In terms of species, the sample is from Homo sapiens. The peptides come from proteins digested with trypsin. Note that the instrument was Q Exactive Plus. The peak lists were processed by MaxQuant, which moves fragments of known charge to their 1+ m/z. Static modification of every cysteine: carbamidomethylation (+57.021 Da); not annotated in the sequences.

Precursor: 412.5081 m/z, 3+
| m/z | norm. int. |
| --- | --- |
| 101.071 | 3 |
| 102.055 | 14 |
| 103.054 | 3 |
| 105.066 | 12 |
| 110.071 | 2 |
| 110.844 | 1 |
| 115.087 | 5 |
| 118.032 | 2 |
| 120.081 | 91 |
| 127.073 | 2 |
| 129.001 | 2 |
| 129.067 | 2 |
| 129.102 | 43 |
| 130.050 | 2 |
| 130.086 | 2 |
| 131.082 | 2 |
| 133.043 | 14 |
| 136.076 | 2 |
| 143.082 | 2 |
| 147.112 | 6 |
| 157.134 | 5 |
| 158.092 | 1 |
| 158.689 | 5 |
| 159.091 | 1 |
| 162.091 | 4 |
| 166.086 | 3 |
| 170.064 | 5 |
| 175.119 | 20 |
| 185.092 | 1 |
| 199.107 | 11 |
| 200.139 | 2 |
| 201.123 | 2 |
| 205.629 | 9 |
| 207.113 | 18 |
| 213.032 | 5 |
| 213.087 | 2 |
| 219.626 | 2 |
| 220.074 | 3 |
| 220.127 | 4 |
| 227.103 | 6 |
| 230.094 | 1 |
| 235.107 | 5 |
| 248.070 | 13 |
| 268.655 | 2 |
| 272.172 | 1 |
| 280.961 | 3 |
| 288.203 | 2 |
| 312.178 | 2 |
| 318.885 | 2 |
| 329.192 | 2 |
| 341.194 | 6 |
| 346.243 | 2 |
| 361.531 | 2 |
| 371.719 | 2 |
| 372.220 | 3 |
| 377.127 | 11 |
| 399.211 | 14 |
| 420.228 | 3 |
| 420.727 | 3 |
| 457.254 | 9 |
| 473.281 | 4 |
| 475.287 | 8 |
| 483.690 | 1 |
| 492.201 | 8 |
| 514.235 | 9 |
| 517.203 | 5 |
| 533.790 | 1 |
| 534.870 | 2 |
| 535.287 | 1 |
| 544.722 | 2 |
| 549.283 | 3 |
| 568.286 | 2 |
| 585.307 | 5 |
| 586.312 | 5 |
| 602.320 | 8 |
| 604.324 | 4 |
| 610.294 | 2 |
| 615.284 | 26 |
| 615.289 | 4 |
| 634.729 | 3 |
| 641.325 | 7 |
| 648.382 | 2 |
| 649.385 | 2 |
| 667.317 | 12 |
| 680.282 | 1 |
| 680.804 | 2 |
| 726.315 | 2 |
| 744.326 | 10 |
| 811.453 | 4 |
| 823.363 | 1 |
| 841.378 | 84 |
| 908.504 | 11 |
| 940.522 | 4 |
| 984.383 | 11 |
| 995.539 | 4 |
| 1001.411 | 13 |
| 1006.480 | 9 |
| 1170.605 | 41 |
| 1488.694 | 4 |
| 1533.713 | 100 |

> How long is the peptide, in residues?
Its length is 10 residues.

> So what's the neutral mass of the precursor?
1234.502 Da, found by subtracting 1.00728 from the m/z and multiplying the difference by 3.

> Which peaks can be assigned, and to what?
* 175.119 = y1+
* 312.178 = y2+
* 399.211 = y3+
* 514.235 = y4+
* 615.284 = y5+
* 744.326 = y6+
* 841.378 = y7+
* 1001.411 = y8+
* 544.722 = y9++
* 235.107 = b2+
* 158.092 = y1-NH3+
* 726.315 = y6-H2O+
* 823.363 = y7-H2O+
* 984.383 = y8-NH3+
* 492.201 = y8-H2O++
* 377.127 = b3-H2O+
* 207.113 = a2+
* 102.055 = immonium E
* 110.071 = immonium H
* 120.081 = immonium F
* 133.043 = immonium C(cam)

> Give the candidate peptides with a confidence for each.
FSCPETDSHR (confidence 0.99)

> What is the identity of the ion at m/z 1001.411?
m/z 1001.411 is identified as y8+, representing the last 8 residues (CPETDSHR), charge 1+.